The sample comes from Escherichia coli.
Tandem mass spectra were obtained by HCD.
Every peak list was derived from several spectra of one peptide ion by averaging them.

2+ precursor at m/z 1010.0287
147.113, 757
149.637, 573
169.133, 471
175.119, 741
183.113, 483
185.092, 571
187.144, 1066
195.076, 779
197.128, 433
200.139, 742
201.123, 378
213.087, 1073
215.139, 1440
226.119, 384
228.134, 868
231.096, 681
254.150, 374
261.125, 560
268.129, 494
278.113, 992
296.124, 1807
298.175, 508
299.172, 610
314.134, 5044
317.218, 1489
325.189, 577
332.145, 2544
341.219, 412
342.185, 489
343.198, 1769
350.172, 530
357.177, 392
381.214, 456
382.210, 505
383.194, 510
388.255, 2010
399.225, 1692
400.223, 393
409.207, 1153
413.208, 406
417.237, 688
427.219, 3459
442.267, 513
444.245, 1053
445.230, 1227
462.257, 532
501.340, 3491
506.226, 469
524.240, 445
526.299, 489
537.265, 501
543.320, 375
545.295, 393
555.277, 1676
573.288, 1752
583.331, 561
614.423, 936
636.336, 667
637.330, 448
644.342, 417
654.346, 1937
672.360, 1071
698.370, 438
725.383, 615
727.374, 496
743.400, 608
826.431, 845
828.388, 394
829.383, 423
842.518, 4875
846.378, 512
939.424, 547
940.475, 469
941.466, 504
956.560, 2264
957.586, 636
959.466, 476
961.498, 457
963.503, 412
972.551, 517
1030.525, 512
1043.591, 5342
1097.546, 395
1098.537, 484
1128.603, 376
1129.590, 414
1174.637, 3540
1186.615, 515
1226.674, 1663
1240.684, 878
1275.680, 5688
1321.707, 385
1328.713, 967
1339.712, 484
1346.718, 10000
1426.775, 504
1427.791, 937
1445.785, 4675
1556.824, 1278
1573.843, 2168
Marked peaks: {"147.113": "y1 +K", "317.218": "y3 +GL", "388.255": "y4 +A", "501.340": "y5 +L", "614.423": "y6 +I", "842.518": "y8 +PM", "956.560": "y9 +N", "1043.591": "y10 +S", "1174.637": "y11 +M", "1275.680": "y12 +T", "1346.718": "y13 +A", "1445.785": "y14 +V", "231.096": "b2 +ET", "332.145": "b3 +T", "445.230": "b4 +L", "1328.713": "y13-H2O", "1556.824": "y15-H2O", "213.087": "b2-H2O", "314.134": "b3-H2O", "427.219": "b4-H2O", "417.237": "a4", "187.144": "int. TL-CO", "197.128": "int. TL-H2O", "215.139": "int. TL", "342.185": "int. PMI", "526.299": "int. PMILA", "583.331": "int. PMILAG"}
Call: ETTLQ(deam)VATMSNPMILAGLK [near certain]
Mods: deamidation on Q5; Calculated mass: 2018.0428 Da; Protein match: Uncharacterized HTH-type transcriptional regulator YdcI (ydcI, P77171); Organism: Escherichia coli; Residues the ladder does not order: E1-T2, P12-M13, G17-L18